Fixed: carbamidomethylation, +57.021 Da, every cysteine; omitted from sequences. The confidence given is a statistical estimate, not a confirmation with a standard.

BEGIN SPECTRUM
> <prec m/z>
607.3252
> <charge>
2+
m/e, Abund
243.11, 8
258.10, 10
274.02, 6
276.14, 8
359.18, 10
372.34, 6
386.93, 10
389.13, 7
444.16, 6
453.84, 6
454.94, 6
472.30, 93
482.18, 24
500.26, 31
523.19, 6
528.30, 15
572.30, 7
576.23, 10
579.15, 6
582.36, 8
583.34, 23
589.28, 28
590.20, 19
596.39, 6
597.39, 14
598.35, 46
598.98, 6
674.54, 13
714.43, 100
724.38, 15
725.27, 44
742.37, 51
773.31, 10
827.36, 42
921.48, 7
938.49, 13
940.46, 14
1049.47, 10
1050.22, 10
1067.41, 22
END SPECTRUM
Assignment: GTDLLNQPVEK, probability 99%
Modified residues: none
Elemental formula: C52H88N14O19
Error: +0.7 ppm
Backbone bonds with an ion: 8 of 10
Organism: Oryza sativa
Residues whose order the peaks leave open: N6-Q7, P8-V9
Ions assigned:
ion	m/z
y2-H2O	258.10
b3	274.02
y2	276.14
a4	359.18
b4	386.93
y4	472.30
b5-H2O	482.18
b5	500.26
y9^2+	528.30
y10^2+	579.15
y5-H2O	582.36
y5-NH3	583.34
b6-H2O	596.39
b6-NH3	597.39
precursor-H2O^2+	598.35
y6	714.43
b7-H2O	724.38
b7-NH3	725.27
b7	742.37
y7	827.36
b9-NH3	921.48
b9	938.49
y8	940.46
b10-H2O	1049.47
b10	1067.41

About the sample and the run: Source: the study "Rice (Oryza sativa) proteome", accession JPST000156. The sample material stems from Oryza sativa. Experimental condition: material: undifferentiated cultured cells; extract: tryptic digest; fraction: SCX fraction 1. Enzyme: trypsin. MS used: LTQ Orbitrap. Low-resolution MS/MS; allow 0.5 m/z on fragment masses.